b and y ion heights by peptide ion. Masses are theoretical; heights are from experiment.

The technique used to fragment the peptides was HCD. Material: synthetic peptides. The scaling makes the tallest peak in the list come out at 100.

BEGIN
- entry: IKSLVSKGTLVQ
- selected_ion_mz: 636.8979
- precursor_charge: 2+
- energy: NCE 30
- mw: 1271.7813
| m/z | abundance % | assignment |
| ----- | ----- | ----- |
| 147.0764 | 80 | y1 |
| 242.1863 | 57 | b2 |
| 246.1448 | 35 | y2 |
| 329.2183 | 18 | b3 |
| 359.2289 | 2 | y3 |
| 442.3024 | 6 | b4 |
| 457.7871 | 2 | b9++ |
| 514.3292 | 12 | b10++ |
| 517.2980 | 3 | y5 |
| 541.3708 | 19 | b5 |
| 563.8633 | 26 | b11++ |
| 580.3559 | 52 | y11++ |
| 628.4028 | 15 | b6 |
| 645.3930 | 11 | y6 |
| 732.4250 | 43 | y7 |
| 756.4978 | 5 | b7 |
| 813.5193 | 3 | b8 |
| 831.4935 | 32 | y8 |
| 914.5670 | 8 | b9 |
| 944.5775 | 19 | y9 |
| 1027.6510 | 20 | b10 |
| 1031.6095 | 100 | y10 |
| 1126.7194 | 32 | b11 |
| 1159.7045 | 2 | y11 |
END

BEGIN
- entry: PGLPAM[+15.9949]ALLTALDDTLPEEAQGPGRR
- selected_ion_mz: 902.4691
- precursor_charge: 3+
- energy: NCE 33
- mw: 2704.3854
| m/z | abundance % | assignment |
| ----- | ----- | ----- |
| 155.0815 | 100 | b2 |
| 175.1190 | 11 | y1 |
| 268.1656 | 52 | b3 |
| 365.2183 | 10 | b4 |
| 371.2094 | 9 | y7++ |
| 435.7307 | 8 | y8++ |
| 436.2554 | 16 | b5 |
| 500.2520 | 23 | y9++ |
| 542.3157 | 2 | y5 |
| 548.7783 | 17 | y10++ |
| 583.2908 | 6 | b6 |
| 605.3204 | 5 | y11++ |
| 654.3279 | 5 | b7 |
| 655.8442 | 55 | y12++ |
| 670.3743 | 2 | y6 |
| 713.3577 | 47 | y13++ |
| 741.4114 | 7 | y7 |
| 767.4120 | 8 | b8 |
| 770.8712 | 9 | y14++ |
| 827.4132 | 17 | y15++ |
| 862.9318 | 27 | y16++ |
| 870.4540 | 5 | y8 |
| 880.4961 | 4 | b9 |
| 913.4556 | 66 | y17++ |
| 969.9976 | 69 | y18++ |
| 981.5438 | 2 | b10 |
| 1026.5397 | 35 | y19++ |
| 1062.0582 | 44 | y20++ |
| 1096.5494 | 7 | y10 |
| 1135.5759 | 15 | y21++ |
| 1165.6649 | 3 | b12 |
| 1171.0945 | 11 | y22++ |
| 1219.6208 | 35 | y23++ |
| 1304.6736 | 5 | y25++ |
| 1310.6812 | 7 | y12 |
| 1425.7081 | 7 | y13 |
END

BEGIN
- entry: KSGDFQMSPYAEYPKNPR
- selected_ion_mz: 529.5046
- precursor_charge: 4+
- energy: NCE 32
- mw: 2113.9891
| m/z | abundance % | assignment |
| ----- | ----- | ----- |
| 137.0815 | 1 | b3++ |
| 175.1190 | 3 | y1 |
| 216.1343 | 2 | b2 |
| 257.6584 | 1 | y4++ |
| 268.1292 | 1 | b5++ |
| 272.1717 | 9 | y2 |
| 273.1557 | 1 | b3 |
| 306.1848 | 5 | y5++ |
| 332.1585 | 21 | b6++ |
| 379.8611 | 1 | y9+++ |
| 386.2146 | 6 | y3 |
| 387.7165 | 6 | y6++ |
| 388.1827 | 17 | b4 |
| 397.6787 | 1 | b7++ |
| 412.2120 | 36 | y10+++ |
| 441.1947 | 4 | b8++ |
| 452.2378 | 3 | y7++ |
| 487.7563 | 22 | y8++ |
| 514.3096 | 3 | y4 |
| 535.2511 | 16 | b5 |
| 569.2880 | 29 | y9++ |
| 611.3624 | 40 | y5 |
| 617.8144 | 100 | y10++ |
| 661.3304 | 27 | y11++ |
| 663.3097 | 36 | b6 |
| 726.8506 | 9 | y12++ |
| 774.4257 | 14 | y6 |
| 794.3502 | 11 | b7 |
| 881.3822 | 2 | b8 |
| 903.4683 | 9 | y7 |
| 974.5054 | 14 | y8 |
| 1137.5687 | 5 | y9 |
| 1234.6215 | 1 | y10 |
END